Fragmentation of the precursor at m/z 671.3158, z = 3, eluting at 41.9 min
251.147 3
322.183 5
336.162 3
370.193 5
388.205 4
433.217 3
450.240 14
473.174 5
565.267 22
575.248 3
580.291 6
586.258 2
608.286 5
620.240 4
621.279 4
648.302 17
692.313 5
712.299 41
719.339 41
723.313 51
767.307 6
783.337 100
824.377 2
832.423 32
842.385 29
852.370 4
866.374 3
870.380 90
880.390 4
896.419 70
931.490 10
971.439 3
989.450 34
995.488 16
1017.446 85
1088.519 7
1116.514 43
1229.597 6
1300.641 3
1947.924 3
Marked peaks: y2 (322.18) | y3 (450.24) | y4 (565.27) | y5 (712.30) | y6 (783.34) | y7 (896.42) | y8 (995.49) | b2 (251.15) | b3 (388.21) | b5 (608.29) | b6 (723.31) | b7 (870.38) | b8 (1017.45) | b9 (1116.51) | b10 (1229.60) | b11 (1300.64) | y3-NH3 (433.22) | y5-CH4SO (648.30) | y6-CH4SO (719.34) | y7-CH4SO (832.42) | y8-CH4SO (931.49) | b3-H2O (370.19) | b7-H2O (852.37) | a5 (580.29) | a7 (842.39) | a8 (989.45) | a9 (1088.52) | internal-HGYD (473.17)
Leading candidate: HLHGYDFFVIAM(+15.99)DQFR
Posterior probability: 0.99
Calculated monoisotopic mass: 2010.9411 Da | Mass error: -7.7 ppm | Matched intensity: 95% | Cleavages seen: 12 of 15 | Protein: Laccase BP76 (A0A0S3AND7) | Protein positions: 546-561 | Neutral mass: 2010.926 Da | Specificity: one end was not made by the enzyme

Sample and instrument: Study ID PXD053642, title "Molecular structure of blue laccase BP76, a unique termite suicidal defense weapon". The sample under study is from Neocapritermes taracua. Sample details: material: purified blue laccase BP76 protein; extract: LysC and trypsin digest. Digested with trypsin. Instrument: timsTOF SCP.